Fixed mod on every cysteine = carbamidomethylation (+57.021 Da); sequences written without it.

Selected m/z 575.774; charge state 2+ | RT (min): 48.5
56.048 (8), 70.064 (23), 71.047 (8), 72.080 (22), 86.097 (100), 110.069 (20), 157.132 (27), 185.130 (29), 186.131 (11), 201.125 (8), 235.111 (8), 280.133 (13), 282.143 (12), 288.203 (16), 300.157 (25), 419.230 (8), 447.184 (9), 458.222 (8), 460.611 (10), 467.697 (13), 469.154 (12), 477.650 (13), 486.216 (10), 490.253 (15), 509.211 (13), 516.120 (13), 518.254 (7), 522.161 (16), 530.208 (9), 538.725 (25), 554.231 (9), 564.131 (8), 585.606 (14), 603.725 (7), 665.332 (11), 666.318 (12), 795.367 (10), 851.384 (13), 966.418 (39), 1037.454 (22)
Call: IADGEFDDLR (very strong, 99%)
Calculated mass: 1149.5302 Da
Share of listed intensity explained: 49%
Backbone bonds with an ion: 6 of 9
Protein match: Metal-dependent carboxypeptidase (HFX_0384, I3R1L0)
Position in protein: 446-455
Taxon: Haloferax mediterranei
Observed mass: 1149.533 Da
Explained peaks: y2 = 288.203; y4 = 518.254; y5 = 665.332; y7 = 851.384; y8 = 966.418; y9 = 1037.454; b2 = 185.130; b3 = 300.157; b5 = 486.216; b3-18 = 282.143; a2 = 157.132; a5 = 458.222; immonium L/I = 86.097

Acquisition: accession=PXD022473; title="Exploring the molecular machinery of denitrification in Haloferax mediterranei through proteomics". Species: Haloferax mediterranei ATCC 33500. Sample details: strain: R-4 (ATCC 33500); material: membrane fraction (detergent micelles); genotype: wild type; treatment: anaerobic with 50 mM nitrate (denitrifying); time: 6 days anaerobic incubation; medium: 20% salt water with 0.5% yeast extract; extract: Triton X-100 solubilised membrane proteins; method: reversed-phase peptide LC, positive ESI QTOF, Auto MS/MS. Enzymatic digestion was performed using trypsin. Precursors were fragmented using CID.